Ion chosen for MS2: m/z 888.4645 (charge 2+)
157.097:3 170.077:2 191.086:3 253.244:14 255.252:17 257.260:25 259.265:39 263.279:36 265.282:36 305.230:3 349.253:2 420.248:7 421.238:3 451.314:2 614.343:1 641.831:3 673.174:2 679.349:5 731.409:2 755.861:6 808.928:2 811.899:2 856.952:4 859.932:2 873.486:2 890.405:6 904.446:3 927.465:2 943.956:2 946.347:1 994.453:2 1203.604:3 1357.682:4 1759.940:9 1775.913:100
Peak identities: 451.314 [y1+ +K[TMTpro]]; 873.486 [y4+ +MYQ]; 420.248 [b1+ +[TMTpro]-D]; 1775.913 [prec+]
Candidates, best first:
1. [TMTpro]-DPSNGQMYQK[TMTpro] (confidence 0.90)
Calculated monoisotopic mass: 1774.9169 Da
Precursor mass error: -1.4 ppm
Matched intensity: 31%
Backbone bonds with an ion: 3 of 9
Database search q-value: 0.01
Neutral mass: 1774.914 Da
Order taken from the database: P2-Q6, M7-Q9

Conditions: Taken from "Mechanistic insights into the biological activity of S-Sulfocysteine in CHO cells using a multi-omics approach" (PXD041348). The sample material stems from Cricetulus griseus. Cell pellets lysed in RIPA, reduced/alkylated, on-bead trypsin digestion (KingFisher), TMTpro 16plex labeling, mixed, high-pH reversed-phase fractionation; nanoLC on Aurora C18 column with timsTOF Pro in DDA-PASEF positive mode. Recorded for this sample: run type: fraction series; strain: CHO-K1 GS; material: cells; extract: tryptic peptides, high pH reversed-phase fraction; fraction: fraction 3. enzyme=trypsin. MS used: timsTOF Pro.